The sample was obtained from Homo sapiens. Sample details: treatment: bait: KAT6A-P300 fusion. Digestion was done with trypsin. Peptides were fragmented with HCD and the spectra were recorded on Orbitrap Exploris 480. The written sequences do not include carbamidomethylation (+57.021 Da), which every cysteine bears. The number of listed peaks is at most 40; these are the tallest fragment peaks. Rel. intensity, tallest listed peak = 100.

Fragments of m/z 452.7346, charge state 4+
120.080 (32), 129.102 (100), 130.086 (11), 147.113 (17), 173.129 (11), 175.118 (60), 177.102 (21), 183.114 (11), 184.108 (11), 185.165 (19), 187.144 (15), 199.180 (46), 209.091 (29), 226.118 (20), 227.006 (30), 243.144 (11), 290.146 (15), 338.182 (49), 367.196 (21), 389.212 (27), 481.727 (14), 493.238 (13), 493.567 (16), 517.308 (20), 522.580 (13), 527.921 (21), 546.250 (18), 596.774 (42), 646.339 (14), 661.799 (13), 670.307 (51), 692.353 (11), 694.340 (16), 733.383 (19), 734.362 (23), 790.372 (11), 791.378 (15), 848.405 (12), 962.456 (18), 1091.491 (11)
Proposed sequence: LLNKFTENDSEKVDR
Est. probability: 0.99
Mods: none | Calculated monoisotopic mass: 1806.9112 Da | Precursor mass error: -1.0 ppm | Bond coverage: 12 of 14 | Taxon: Homo sapiens | Observed mass: 1806.909 Da
Identified fragments:
175.118 y1
670.307 y11^2
199.180 a2
596.774 y10^2
120.080 Imm-F
389.212 y3
734.362 y12^2
367.196 y6^2
527.921 y13^3
517.308 y4
733.383 y6
546.250 y9^2
962.456 y8
290.146 y2
791.378 y13^2
481.727 y8^2
661.799 y11-17^2
848.405 y7
1091.491 y9
243.144 internal NK